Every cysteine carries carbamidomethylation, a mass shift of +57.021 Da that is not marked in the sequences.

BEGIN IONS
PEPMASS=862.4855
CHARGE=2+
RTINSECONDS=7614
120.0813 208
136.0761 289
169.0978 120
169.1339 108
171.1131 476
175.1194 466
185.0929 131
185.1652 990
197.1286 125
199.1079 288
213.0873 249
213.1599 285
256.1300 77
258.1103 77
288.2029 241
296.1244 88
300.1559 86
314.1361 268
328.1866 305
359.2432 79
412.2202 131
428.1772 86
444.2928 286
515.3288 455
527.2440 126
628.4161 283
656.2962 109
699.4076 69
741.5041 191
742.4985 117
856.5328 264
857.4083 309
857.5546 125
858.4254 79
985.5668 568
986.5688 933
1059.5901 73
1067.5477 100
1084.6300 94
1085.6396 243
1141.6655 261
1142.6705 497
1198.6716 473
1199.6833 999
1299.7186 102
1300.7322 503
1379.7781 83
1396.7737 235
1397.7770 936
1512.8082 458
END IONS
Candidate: LVDPTGGVEDLIAGVLR
Confidence in the match: 99%
Chemical formula: C76H130N20O25 | Precursor mass error: +2.8 ppm | Backbone bonds with an ion: 14 of 16 | Observed mass: 1722.956 Da | Stretches of unproven order: L1-V2, G14-V15
Matched peaks: 185.1652 -> a2, 985.5668 -> y9, 1198.6716 -> y12, 175.1194 -> y1, 515.3288 -> y5, 328.1866 -> b3, 444.2928 -> y4, 213.1599 -> b2, 628.4161 -> y6, 314.1361 -> DPT internal, 856.5328 -> y8, 1141.6655 -> y11, 288.2029 -> y2, 1396.7737 -> y14, 741.5041 -> y7, 412.2202 -> PTGGV internal, 1299.7186 -> y13, 1084.6300 -> y10, 296.1244 -> DPT-H2O internal, 1379.7781 -> y14-NH3, 256.1300 -> PTG internal

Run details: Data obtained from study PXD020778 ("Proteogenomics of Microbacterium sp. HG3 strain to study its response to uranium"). The sample originates from Microbacterium sp. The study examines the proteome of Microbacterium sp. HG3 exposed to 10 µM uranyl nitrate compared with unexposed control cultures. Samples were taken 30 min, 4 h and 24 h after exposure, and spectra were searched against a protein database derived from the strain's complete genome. Sample conditions: strain: HG3. The digesting enzyme was trypsin. Data were collected on Q Exactive HF.